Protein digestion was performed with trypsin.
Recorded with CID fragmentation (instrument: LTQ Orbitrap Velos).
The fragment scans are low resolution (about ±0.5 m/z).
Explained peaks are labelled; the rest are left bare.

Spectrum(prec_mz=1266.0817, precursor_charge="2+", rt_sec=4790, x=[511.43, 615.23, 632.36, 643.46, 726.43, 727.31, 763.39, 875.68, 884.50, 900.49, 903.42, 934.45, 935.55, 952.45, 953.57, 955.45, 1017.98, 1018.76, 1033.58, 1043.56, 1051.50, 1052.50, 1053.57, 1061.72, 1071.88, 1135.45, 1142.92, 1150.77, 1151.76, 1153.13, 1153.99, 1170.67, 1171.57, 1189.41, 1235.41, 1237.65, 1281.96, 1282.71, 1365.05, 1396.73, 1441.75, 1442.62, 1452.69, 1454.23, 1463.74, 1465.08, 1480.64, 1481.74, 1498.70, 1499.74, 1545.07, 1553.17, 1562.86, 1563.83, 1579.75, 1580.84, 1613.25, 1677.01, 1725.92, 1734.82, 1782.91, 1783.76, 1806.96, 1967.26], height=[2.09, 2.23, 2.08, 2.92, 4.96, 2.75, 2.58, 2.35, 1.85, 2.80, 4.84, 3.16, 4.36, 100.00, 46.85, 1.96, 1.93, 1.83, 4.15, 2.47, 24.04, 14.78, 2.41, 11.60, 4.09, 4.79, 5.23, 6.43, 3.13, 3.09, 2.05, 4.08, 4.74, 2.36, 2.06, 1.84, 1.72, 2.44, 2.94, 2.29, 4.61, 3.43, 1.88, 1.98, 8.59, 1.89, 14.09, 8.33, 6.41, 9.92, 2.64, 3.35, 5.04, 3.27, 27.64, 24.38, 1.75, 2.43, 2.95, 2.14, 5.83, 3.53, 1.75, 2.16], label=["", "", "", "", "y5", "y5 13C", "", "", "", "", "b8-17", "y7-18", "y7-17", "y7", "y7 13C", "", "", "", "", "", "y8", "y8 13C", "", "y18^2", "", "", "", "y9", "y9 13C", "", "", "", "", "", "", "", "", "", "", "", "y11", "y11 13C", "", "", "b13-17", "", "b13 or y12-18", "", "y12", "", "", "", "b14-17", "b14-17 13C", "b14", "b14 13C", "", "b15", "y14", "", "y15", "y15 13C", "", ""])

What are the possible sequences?
VFYPELGNLGC[+57.0215]MVVPEC[+57.0215]NNYR [very strong]

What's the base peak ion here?
Assignment for m/z 952.45: y7, i.e. the last 7 residues (PECNNYR), charge 1+.

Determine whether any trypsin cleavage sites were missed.
No, none.